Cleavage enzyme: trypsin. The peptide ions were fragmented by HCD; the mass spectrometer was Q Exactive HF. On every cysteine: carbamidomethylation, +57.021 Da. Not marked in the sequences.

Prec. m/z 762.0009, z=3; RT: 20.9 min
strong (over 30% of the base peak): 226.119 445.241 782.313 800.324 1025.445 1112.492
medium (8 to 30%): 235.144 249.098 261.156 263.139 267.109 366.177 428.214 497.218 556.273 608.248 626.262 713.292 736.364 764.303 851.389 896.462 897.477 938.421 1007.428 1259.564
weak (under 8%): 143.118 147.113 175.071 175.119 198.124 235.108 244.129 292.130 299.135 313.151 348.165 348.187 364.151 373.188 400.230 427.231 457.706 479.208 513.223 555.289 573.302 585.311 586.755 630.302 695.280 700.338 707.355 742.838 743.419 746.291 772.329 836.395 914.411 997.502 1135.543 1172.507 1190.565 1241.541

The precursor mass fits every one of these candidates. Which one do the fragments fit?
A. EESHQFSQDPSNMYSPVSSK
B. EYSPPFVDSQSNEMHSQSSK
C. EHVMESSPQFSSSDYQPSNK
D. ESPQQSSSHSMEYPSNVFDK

Option C: EHVMESSPQFSSSDYQPSNK. How many b and y ions match? 1 for A, 1 for B, 21 for C and 1 for D.

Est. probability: 0.99
Annotated peaks: y1 (147.113), y2 (261.156), y3 (348.187), y4 (445.241), y5 (573.302), y6 (736.364), y7 (851.389), y8 (938.421), y10 (1112.492), y11 (1259.564), y13 2+ (742.838), b2 (267.109), b3 (366.177), b4 (497.218), b5 (626.262), b6 (713.292), b7 (800.324), b9 (1025.445), b9 2+ (513.223), b10 (1172.507), b10 2+ (586.755), y2-NH3 (244.129), y4-H2O (427.231), y4-NH3 (428.214), y5-H2O (555.289), y5-NH3 (556.273), b2-H2O (249.098), b3-H2O (348.165), b4-H2O (479.208), b5-H2O (608.248), b6-H2O (695.280), b7-H2O (782.313), b9-H2O (1007.428), a7 (772.329), internal SS (175.071), internal PQ-CO (198.124), internal PQ (226.119), internal FS (235.108), internal YQ (292.130), internal PSN (299.135), internal SPQ (313.151), internal PQF (373.188)